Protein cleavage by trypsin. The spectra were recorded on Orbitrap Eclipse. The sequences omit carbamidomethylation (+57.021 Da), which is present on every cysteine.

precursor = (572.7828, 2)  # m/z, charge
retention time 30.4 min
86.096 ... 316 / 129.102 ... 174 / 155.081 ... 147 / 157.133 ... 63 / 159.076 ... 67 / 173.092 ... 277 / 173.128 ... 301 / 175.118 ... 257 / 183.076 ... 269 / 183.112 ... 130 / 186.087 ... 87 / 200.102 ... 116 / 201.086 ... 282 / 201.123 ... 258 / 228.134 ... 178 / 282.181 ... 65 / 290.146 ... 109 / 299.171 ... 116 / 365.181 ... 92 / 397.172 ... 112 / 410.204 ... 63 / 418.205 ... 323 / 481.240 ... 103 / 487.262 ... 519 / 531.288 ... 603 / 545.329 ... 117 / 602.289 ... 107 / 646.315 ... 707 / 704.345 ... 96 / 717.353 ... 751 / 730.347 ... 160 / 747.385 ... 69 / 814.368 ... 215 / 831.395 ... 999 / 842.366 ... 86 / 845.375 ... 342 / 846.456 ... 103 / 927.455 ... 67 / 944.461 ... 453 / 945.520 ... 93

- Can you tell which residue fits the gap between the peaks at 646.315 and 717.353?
  The residue mass of alanine (A) is 71.037, which matches the gap of 71.038.

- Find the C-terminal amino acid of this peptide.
  Arginine (R).

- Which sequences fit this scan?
    EALNADIQDR, 99%

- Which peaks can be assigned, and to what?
  175.118 y(1), 290.146 y(2), 418.205 y(3), 531.288 y(4), 646.315 y(5), 717.353 y(6), 831.395 y(7), 201.086 b(2), 814.368 y(7)-NH3, 927.455 y(8)-NH3, 183.076 b(2)-H2O, 410.204 b(4)-H2O, 481.240 b(5)-H2O, 173.092 a(2), 186.087 internal NA, 228.134 internal LN, 299.171 internal ALN, 86.096 imm(L/I)

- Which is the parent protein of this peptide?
  Uncharacterized protein (KIW84_043748, A0A9D4XEH0, Pisum sativum), residues 18 to 27.

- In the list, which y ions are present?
  y1, y2, y3, y4, y5, y6 and y7.

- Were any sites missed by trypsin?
  It has none.

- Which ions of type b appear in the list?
  b2.